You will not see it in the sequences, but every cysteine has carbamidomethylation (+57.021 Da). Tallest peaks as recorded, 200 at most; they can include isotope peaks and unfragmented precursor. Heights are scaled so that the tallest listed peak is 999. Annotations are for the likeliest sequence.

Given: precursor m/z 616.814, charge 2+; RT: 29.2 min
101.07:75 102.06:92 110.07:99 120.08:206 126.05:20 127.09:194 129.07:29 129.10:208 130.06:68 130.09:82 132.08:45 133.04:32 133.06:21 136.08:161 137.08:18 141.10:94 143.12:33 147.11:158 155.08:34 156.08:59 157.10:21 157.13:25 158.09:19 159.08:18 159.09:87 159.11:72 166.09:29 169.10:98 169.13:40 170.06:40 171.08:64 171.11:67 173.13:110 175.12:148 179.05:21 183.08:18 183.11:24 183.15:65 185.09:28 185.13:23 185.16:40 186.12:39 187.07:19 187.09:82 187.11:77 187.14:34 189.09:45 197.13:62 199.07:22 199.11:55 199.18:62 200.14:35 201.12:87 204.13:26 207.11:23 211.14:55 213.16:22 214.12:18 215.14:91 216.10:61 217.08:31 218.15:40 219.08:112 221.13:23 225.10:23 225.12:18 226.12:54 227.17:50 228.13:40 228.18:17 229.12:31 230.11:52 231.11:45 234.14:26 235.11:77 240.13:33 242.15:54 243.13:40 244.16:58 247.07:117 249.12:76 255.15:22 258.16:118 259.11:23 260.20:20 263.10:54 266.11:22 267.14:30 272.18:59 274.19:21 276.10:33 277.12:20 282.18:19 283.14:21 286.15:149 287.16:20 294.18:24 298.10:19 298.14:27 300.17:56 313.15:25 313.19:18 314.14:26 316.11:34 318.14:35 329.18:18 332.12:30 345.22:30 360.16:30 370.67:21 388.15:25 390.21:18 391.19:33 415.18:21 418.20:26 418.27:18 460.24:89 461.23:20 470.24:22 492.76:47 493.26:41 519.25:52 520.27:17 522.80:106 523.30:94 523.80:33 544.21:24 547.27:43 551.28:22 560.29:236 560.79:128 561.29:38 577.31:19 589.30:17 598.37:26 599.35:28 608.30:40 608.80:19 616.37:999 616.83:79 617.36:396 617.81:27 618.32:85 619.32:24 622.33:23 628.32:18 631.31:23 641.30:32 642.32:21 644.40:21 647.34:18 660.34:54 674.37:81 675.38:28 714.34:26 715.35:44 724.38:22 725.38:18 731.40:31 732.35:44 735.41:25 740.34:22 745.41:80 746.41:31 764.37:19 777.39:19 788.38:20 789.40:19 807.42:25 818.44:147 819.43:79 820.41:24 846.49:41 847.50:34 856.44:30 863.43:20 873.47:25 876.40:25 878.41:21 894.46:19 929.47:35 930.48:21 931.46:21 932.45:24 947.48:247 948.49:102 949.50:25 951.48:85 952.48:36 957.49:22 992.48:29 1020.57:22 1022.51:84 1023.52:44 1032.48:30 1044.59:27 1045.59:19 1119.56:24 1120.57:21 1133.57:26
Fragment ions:
y1: 175.12
y3: 391.19
y4: 519.25
y6: 731.40
y7: 818.44
y8: 947.48
b2: 286.15
b8: 929.47
y1-NH3: 158.09
a2: 258.16
imm(Q): 101.07
imm(E): 102.06
imm(W): 159.09
b2 M+1: 287.16
b8 M+1: 930.48
y8 M+1: 948.49
y8 M+2: 949.50
Top candidate: VWESLVQSER (0.99)
Monoisotopic mass: 1231.6197 Da
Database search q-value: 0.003
Neutral mass: 1231.613 Da

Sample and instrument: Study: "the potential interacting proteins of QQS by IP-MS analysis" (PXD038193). Derived from Arabidopsis thaliana. Anthers at flower stages 12-15 were collected; proteins were immunoprecipitated via the FLAG or GFP tag and analysed by LC-MS/MS on an LTQ instrument. Experimental condition: material: anthers; time: flower stage 12-15; genotype: QQS overexpression (35S:QQS-Flag); extract: anti-FLAG immunoprecipitation. The protease here was trypsin. Spectra were acquired by HCD fragmentation; the instrument was LTQ.